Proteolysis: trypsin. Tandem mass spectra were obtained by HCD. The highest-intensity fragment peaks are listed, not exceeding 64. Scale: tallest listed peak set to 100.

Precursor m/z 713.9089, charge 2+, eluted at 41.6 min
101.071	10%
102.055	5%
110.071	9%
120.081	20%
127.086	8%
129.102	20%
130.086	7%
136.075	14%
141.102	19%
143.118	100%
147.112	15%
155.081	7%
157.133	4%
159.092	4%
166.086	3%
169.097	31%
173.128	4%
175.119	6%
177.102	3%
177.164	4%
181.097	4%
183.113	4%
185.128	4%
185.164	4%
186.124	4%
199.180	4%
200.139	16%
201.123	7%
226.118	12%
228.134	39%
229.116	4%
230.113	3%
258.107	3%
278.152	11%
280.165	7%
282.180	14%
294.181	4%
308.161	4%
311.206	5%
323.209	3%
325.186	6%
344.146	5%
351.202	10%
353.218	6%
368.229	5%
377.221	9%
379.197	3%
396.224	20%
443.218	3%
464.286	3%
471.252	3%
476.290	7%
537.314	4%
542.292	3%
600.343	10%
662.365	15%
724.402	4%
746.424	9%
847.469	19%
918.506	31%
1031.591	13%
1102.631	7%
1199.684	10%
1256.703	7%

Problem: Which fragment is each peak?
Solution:
- a1, 143.118
- b2, 228.134
- int PA, 169.097
- y9, 918.506
- y1-H2O, 129.102
- b4, 396.224
- int PA-CO, 141.102
- y8, 847.469
- a2, 200.139
- y1, 147.112
- int PAL, 282.180
- y10, 1031.591
- int GPA, 226.118
- y2, 278.152
- y12, 1199.684
- y12^2, 600.343
- y7, 746.424
- y3, 377.221
- int GP-CO, 127.086
- y4, 476.290
- int GP, 155.081
- y13, 1256.703
- y1-NH3, 130.086
- y11, 1102.631
- b3, 325.186
- int PALA, 353.218
- a4, 368.229
- int AL-CO, 157.133
- int AL, 185.128
- int ATG, 230.113

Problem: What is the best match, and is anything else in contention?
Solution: {"[Carbamidomethyl]-LGPALATGNVVVMK": "85%", "something else": "15%"}

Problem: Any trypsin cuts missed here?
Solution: It has none.

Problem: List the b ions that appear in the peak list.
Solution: b2, b3 and b4.

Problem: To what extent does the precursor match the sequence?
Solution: We calculate m/z 713.9080, so the error is +1.3 ppm.

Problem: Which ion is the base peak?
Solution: The ion a1 accounts for m/z 143.118: the first residue (L), charge 1+, minus CO.